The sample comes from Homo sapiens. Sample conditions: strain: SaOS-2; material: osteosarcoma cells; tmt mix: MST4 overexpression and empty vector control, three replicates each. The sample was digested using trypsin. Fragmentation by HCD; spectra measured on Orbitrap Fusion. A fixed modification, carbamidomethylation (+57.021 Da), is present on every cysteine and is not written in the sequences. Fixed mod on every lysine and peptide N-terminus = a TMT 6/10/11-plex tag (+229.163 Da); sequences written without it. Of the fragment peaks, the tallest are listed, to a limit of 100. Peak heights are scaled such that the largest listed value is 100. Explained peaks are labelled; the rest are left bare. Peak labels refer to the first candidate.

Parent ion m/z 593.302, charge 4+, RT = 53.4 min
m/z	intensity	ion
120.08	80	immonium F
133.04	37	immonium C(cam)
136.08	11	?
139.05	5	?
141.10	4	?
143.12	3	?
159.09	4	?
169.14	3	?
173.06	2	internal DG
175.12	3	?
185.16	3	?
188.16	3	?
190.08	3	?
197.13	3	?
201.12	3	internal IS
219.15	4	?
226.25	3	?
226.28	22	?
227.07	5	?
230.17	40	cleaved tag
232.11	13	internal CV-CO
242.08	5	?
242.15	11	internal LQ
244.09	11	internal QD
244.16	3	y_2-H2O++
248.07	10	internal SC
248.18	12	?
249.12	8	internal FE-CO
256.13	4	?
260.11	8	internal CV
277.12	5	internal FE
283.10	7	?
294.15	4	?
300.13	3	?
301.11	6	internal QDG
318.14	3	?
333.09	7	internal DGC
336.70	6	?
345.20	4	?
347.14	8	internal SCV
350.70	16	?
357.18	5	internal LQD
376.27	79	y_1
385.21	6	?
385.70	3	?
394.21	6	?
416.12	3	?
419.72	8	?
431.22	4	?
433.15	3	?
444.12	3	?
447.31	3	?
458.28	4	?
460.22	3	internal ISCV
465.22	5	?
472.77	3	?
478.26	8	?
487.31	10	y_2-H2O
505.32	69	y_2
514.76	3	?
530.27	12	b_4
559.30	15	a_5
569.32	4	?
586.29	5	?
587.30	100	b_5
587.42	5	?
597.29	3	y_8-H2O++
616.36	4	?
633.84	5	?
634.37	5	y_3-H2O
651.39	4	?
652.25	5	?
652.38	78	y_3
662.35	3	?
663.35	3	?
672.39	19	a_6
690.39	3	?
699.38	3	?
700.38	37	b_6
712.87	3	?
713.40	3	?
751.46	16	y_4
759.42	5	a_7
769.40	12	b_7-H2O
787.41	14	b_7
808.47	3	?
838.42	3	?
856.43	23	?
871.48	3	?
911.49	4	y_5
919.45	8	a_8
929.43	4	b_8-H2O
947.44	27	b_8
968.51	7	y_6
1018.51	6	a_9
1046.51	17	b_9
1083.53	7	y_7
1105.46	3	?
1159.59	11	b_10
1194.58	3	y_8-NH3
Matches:
1. EGGGGISCVLQDGCVFEK: 99%
Explained intensity: 74%
Bond coverage: 14 of 17
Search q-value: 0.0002
Neutral mass: 2369.179 Da
Residues the ladder does not order: E1-G4